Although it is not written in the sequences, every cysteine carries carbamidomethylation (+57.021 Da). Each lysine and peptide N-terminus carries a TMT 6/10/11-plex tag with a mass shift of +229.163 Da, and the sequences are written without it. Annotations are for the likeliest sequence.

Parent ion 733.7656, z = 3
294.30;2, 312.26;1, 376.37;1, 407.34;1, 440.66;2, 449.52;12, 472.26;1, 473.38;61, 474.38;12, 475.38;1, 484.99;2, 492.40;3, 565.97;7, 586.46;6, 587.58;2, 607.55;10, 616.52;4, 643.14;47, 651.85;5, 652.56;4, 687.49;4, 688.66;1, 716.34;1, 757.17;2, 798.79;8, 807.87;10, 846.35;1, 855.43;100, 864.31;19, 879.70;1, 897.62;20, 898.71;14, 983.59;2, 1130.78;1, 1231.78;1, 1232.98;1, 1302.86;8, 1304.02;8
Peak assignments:
855.43: b15-H2O++
473.38: y2
643.14: b11-H2O++
897.62: y6
864.31: b15++
898.71: y6 iso1
474.38: y2 iso1
449.52: y6++
807.87: b14++
607.55: b10-H2O++
1302.86: b11
565.97: b9++
586.46: y3
651.85: b11++
616.52: b10++
687.49: y4
492.40: b8++
757.17: b13++
587.58: y3 iso1
983.59: b8
688.66: y4 iso1
1231.78: b10
376.37: y1
Proposed peptide: EASAQGPLFTAPLTIPK (almost certain)
Theoretical neutral mass: 2198.2717 Da | Error: +1.5 ppm | Explained intensity: 91% | Bond coverage: 8 of 16 | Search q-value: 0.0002 | Source protein: dihydropyrimidine dehydrogenase (NADP(+)) (PAPYR_7651, A0ABQ8UI72) | Position in protein: 858-874 | Precursor neutral mass: 2198.275 Da

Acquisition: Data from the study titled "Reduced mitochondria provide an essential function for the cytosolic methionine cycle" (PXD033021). This one is from Paratrimastix pyriformis. The sample: material: cells; tmt channels: differential centrifugation subcellular fractions (LOPIT). Protease: trypsin. Mass spectrometer: Orbitrap Fusion. Fragmentation method: CID. Fragment tolerance: 0.5 m/z.